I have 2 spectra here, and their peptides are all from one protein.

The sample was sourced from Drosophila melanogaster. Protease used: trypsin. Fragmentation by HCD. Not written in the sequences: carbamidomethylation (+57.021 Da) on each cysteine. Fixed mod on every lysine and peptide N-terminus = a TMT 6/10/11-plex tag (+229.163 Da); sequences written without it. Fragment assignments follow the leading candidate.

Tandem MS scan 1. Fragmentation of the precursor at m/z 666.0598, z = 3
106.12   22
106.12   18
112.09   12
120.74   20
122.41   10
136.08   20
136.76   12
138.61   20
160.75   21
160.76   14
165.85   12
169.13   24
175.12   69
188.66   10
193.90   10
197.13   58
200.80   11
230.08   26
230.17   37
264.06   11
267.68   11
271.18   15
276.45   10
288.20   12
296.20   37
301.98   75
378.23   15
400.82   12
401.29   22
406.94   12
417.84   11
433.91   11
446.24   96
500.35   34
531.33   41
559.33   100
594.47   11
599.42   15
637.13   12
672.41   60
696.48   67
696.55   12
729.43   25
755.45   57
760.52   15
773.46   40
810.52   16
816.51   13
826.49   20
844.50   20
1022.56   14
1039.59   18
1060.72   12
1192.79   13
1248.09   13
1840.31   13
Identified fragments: {"y1 +R": 175.12, "y2 +I": 288.20, "y3 +I": 401.29, "y4 +V": 500.35, "y5 +V": 599.42, "y6 +P": 696.48, "y7 +N": 810.52, "y9 +ND": 1039.59, "b2 +SE": 446.24, "b3 +I": 559.33, "b4 +L": 672.41, "b5 +T": 773.46, "b6 +A": 844.50, "y2-NH3": 271.18, "y9-NH3": 1022.56, "b5-H2O": 755.45, "b6-H2O": 826.49, "a3": 531.33, "a6": 816.51, "internal-PV-CO": 169.13, "internal-PV": 197.13, "internal-ND": 230.08, "internal-PVV": 296.20, "immonium R-NH3": 112.09, "tag ion": 230.17}
ID: SEILTAINDNPVVIIR, 0.99

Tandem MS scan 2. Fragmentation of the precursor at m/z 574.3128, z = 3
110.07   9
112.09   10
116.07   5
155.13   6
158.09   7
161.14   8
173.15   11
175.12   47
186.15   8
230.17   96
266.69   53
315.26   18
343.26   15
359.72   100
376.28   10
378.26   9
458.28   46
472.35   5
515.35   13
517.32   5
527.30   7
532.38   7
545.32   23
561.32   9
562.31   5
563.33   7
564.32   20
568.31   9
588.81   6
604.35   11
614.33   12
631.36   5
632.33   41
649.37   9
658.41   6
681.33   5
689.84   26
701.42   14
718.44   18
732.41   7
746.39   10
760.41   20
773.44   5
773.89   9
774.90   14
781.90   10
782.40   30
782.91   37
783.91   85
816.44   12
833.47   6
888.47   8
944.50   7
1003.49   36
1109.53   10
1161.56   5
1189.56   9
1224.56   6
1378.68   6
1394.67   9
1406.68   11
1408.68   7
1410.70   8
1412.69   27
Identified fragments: {"y1 +R": 175.12, "y2 +K": 532.38, "y2++": 266.69, "y4 +GE": 718.44, "y4++": 359.72, "y5 +D": 833.47, "y8++ +SQQ": 588.81, "y9++ +S": 632.33, "y10 +D": 1378.68, "y10++": 689.84, "b1 +I": 343.26, "b2 +D": 458.28, "b3 +S": 545.32, "b5 +SQ": 760.41, "b6 +Q": 888.47, "b7 +D": 1003.49, "b9 +GE": 1189.56, "y1-NH3": 158.09, "y2-NH3": 515.35, "y4-NH3": 701.42, "y5-NH3": 816.44, "y6-NH3": 944.50, "y10-NH3++": 681.33, "b3-H2O": 527.30, "b4-H2O": 614.33, "a1": 315.26, "a3": 517.32, "a5": 732.41, "a9": 1161.56, "parent-H2O+++": 568.31, "immonium R-NH3": 112.09, "tag ion": 230.17}
ID: IDSSQQDGEKR, 0.99

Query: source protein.
Dosage compensation regulator mle (mle, P24785).

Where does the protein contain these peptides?
IDSSQQDGEKR (310-320), SEILTAINDNPVVIIR (391-406).

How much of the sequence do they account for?
27 of its 1293 residues (2%).